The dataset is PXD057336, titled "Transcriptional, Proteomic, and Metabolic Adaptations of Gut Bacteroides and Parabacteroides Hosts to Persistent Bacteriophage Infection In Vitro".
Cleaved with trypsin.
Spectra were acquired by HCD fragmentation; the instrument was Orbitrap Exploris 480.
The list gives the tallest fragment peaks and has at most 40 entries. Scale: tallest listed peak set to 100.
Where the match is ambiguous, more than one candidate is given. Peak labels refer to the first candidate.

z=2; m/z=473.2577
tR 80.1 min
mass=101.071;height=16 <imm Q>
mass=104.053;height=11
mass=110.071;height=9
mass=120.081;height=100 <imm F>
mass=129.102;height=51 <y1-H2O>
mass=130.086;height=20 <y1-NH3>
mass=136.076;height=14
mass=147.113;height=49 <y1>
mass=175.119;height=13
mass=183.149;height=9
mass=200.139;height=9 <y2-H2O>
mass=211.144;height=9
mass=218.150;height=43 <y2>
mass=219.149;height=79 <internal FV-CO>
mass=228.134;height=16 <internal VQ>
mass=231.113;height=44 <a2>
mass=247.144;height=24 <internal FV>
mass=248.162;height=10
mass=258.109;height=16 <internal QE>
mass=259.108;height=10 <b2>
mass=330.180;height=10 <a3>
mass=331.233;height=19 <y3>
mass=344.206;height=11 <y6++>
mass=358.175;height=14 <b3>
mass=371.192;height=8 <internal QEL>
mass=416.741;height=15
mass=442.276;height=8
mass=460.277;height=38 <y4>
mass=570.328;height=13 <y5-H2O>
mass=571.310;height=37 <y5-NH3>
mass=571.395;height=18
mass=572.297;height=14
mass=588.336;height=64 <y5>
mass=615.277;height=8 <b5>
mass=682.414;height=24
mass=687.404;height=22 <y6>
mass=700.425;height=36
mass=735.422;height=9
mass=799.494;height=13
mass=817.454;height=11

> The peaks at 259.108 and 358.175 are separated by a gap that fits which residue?
With a residue mass of 99.068, valine (V) matches the gap of 99.067.

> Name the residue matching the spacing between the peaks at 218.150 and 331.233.
For a gap of 113.083, the match is leucine or isoleucine (L/I), with residue mass 113.084.

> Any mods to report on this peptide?
Yes, as follows: cyclisation to pyroglutamate on the N-terminus.

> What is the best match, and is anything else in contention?
(pyro)-QFVQELAK
Chance of being right: 99%

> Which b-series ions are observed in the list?
b2, b3 and b5.

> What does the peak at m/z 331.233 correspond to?
The peak at m/z 331.233 is assigned to y3, which represents the last 3 residues (LAK), charge 1+.

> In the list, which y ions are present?
y1, y2, y3, y4, y5 and y6.

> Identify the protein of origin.
4Fe-4S dicluster domain-containing protein (DWZ32_16375, A0AB37MA64, Bacteroides intestinalis), residues 474 to 481 (other genes whose proteins hold it: 5).